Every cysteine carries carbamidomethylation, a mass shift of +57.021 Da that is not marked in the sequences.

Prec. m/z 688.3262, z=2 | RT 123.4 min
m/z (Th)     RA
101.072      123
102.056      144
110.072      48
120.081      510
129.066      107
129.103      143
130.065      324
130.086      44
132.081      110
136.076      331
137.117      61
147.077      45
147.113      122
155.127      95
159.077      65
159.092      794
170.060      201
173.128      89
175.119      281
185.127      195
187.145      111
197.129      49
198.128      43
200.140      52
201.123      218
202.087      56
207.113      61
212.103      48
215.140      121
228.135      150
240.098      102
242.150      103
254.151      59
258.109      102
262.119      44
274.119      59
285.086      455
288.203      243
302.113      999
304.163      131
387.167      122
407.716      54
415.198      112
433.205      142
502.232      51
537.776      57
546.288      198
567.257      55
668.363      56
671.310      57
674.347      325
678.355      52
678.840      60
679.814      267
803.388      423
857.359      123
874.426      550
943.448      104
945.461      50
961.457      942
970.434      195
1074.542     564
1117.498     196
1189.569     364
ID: WDLSAQ[+0.9840]QIEER
Estimated confidence: 0.98
PTMs: deamidation on Q6
Molecular formula: C59H90N16O22
Mass error: -2.7 ppm
Explained intensity: 59%
Cleavages seen: 10 of 10
Source protein: Thimet oligopeptidase (THOP1, P52888)
Position in protein: 26-36
Taxon: Homo sapiens
Measured neutral mass: 1374.638 Da
Order taken from the database: none
Assignments:
ion	m/z
b2	302.113
y8	961.457
imm W	159.092
y9	1074.542
y7	874.426
y6	803.388
y10	1189.569
y5	674.347
y1	175.119
p-NH3²⁺	679.814
internal LS	201.123
y4	546.288
imm E	102.056
y3	433.205
y2	304.163
imm Q	101.072
b3	415.198
b8	943.448
internal QI	242.150
internal Q[+0.9840]Q	258.109
internal LS-CO	173.128
internal SA	159.077
a2	274.119
y9²⁺	537.776
b4	502.232

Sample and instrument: Sample source (organism): Homo sapiens. Conditions of this sample: material: cells; strain: 143B.TK- and its rho0 derivative (mixed); method: SILAC labelling, Q Exactive; silac mix: rho0 cells versus parental 143B.TK- cells. The proteins underwent trypsin digestion. Method used for fragmentation: HCD.